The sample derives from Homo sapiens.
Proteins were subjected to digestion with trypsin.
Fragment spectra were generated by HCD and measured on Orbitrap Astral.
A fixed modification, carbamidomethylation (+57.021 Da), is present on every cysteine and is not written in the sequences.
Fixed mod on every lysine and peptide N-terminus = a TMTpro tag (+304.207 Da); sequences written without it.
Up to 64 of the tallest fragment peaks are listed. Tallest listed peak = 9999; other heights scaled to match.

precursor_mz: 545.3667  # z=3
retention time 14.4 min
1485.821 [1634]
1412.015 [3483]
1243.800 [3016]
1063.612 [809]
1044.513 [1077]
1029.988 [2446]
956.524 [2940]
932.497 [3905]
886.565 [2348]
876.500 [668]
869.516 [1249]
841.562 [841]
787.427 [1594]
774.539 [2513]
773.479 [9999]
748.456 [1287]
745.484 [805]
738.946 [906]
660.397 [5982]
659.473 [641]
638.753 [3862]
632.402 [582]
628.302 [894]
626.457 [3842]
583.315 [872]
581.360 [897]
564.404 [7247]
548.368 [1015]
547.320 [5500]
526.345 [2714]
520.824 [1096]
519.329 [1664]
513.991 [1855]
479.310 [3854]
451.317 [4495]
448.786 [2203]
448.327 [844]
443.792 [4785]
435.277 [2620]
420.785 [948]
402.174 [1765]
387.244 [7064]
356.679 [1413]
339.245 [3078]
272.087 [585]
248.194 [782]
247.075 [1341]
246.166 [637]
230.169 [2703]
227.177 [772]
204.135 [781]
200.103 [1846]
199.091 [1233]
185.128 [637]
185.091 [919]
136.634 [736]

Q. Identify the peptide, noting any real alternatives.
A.
#1 NQLLLALLK 99%

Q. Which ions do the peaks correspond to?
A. 451.317 is y1 +K, 564.404 is y2 +L, 339.245 is y3^2 +L, 660.397 is b3 +NQL, 773.479 is b4 +L, 886.565 is b5 +L, 659.473 is y3-H2O, 632.402 is a3, 745.484 is a4

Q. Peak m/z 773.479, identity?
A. The peak at m/z 773.479 is assigned to b4, which represents the first 4 residues (NQLL), charge 1+.